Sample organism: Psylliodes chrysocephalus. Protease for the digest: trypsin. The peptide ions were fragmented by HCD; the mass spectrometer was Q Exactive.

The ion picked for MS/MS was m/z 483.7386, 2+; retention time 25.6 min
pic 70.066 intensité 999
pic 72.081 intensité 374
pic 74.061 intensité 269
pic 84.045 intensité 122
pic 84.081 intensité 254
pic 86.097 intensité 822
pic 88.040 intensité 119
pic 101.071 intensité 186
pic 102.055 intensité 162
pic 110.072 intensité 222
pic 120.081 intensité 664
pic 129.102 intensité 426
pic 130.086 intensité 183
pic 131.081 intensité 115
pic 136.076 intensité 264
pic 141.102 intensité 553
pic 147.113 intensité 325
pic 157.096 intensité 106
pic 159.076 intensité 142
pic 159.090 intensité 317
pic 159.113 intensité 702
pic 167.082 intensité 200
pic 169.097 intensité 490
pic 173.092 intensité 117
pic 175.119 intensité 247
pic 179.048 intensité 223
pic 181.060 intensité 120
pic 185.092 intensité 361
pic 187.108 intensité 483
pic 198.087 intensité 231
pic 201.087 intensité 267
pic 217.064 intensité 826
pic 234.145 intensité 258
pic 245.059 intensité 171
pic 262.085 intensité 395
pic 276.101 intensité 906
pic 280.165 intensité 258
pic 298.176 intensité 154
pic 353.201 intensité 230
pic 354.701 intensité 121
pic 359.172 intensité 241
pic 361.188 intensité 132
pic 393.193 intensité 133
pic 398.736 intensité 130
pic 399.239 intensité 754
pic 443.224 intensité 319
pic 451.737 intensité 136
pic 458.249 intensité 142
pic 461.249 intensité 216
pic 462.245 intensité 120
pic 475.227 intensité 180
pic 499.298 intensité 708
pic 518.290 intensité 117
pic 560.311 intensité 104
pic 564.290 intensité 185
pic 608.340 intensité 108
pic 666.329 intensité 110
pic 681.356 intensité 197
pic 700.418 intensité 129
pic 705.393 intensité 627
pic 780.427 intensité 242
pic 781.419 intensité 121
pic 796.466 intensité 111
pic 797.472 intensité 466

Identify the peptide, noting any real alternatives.
M(ox)NPFNISK
Chance of being right: 95%

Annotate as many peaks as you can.
mz,ion
147.113,y1 +K
234.145,y2 +S
608.340,y5 +FNI
705.393,y6 +P
353.201,y6++
262.085,b2 +M(ox)N
129.102,y1-H2O
130.086,y1-NH3
198.087,b2-CH4SO
245.059,b2-NH3
451.737,parent-CH4SO++
475.227,parent-NH3++
359.172,int NPF
70.066,imm(P)
84.081,imm(K-NH3)
86.097,imm(L/I)
120.081,imm(F)

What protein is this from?
Calcium-transporting ATPase (PSYICH_LOCUS15424, A0A9P0DBF1), residues 452 to 459.

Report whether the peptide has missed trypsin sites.
There are none.

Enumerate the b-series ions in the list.
b2.